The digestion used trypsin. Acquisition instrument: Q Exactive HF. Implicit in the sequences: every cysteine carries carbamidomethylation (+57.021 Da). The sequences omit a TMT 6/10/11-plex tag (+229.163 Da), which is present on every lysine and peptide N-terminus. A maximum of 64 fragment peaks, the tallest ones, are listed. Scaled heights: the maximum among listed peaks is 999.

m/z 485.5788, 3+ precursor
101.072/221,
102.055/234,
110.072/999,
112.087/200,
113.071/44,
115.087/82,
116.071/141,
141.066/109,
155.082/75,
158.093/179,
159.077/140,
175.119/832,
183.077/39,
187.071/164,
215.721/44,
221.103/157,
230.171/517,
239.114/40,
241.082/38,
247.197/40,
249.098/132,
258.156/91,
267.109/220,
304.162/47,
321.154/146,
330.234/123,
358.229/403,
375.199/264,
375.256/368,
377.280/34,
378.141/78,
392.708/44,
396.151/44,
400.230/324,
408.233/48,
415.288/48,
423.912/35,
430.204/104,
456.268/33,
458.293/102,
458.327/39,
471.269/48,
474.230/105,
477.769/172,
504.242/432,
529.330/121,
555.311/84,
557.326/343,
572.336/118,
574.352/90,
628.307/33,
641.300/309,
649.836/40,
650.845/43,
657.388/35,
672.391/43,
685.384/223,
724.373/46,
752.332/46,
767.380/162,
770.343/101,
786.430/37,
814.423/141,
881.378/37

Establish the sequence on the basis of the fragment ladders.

For precursor m/z 485.5788 and charge 3+: neutral mass 1453.715 Da.

Take water plus a proton (19.018) as the start and read the y series from the C-terminus:
y1 175.119: +156.101 = R
y2 304.162: +129.043 = E
y3 375.199: +71.037 = A
y4 504.242: +129.043 = E
y5 641.300: +137.058 = H
y6 770.343: +129.043 = E
Delta mass, final y ion to intact peptide (MH+): 684.38 = an open gap

b series | from N-terminus | start H+ (1.007):
b1 358.229: +357.222 = Q with the terminal +229.16
b3 557.326: +199.097 = a gap that may be A + Q (this step gives no order)
b4 685.384: +128.058 = Q
b5 814.423: +129.039 = E

Partial sequence: Q<199.097>QEHEAER.

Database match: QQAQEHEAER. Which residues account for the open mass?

199.097 Da is QA, whose residues add up to 199.096.
Peptide mass: 1453.711 Da (calculated).

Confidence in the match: secure
Assignments: 101.072 = imm. Q, 102.055 = imm. E, 110.072 = imm. H, 112.087 = imm. R-NH3, 158.093 = y1-NH3, 175.119 = y1, 230.171 = cleaved tag, 239.114 = internal EH-CO, 249.098 = internal EH-H2O, 267.109 = internal EH, 304.162 = y2, 321.154 = y5++, 330.234 = a1, 358.229 = b1, 375.199 = y3, 378.141 = internal EHE-H2O, 396.151 = internal EHE, 458.293 = a2, 504.242 = y4, 529.330 = a3, 557.326 = b3, 641.300 = y5, 657.388 = a4, 685.384 = b4, 752.332 = y6-H2O, 770.343 = y6, 786.430 = a5, 814.423 = b5, 881.378 = y7-NH3